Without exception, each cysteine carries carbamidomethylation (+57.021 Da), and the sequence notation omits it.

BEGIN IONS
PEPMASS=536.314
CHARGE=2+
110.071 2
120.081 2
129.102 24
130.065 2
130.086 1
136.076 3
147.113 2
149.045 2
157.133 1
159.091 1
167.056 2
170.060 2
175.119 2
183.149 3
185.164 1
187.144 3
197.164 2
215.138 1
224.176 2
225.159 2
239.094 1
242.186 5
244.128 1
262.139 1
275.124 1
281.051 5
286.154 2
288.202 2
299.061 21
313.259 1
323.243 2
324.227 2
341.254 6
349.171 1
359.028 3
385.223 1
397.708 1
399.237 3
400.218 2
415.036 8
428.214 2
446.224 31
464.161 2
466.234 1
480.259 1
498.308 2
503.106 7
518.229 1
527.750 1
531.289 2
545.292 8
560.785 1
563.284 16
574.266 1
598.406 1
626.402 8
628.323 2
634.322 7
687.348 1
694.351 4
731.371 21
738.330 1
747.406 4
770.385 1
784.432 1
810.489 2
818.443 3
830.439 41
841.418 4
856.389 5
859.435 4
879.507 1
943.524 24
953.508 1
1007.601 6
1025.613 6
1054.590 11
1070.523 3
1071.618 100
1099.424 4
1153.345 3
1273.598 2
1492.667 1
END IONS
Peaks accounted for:
147.113,y1
262.139,y2
349.171,y3
446.224,y4
545.292,y5
731.371,y6
830.439,y7
943.524,y8
242.186,b2
341.254,b3
626.402,b5
810.489,b7
129.102,y1-H2O
130.086,y1-NH3
244.128,y2-H2O
428.214,y4-H2O
224.176,b2-H2O
225.159,b2-NH3
323.243,b3-H2O
324.227,b3-NH3
313.259,a3
598.406,a5
1071.618,precursor
385.223,internal VWV
399.237,internal LVW
498.308,internal LVWV
159.091,immonium W
Sequence: KLVWVPSS[Formyl]K (very likely)
Modifications: formylation on S8
Molecular formula: C51H82N12O13
Theoretical neutral mass: 1070.6124 Da
Intensity explained: 61%
Protein match: Myosin-9 (Myh9, Q8VDD5)
Location: 30-38
Species: Mus musculus
Order taken from the database: none

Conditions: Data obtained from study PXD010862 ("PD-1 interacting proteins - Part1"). Sample source (organism): Mus musculus. Sample conditions: material: CD4+ effector T cells; extract: Strep-Tactin affinity purification of PD-1 complexes. Proteolysis: trypsin. The mass spectrometer was Orbitrap Fusion Lumos. These are deconvoluted peaks, so an ion of higher charge, the precursor included, can appear at its 1+ m/z.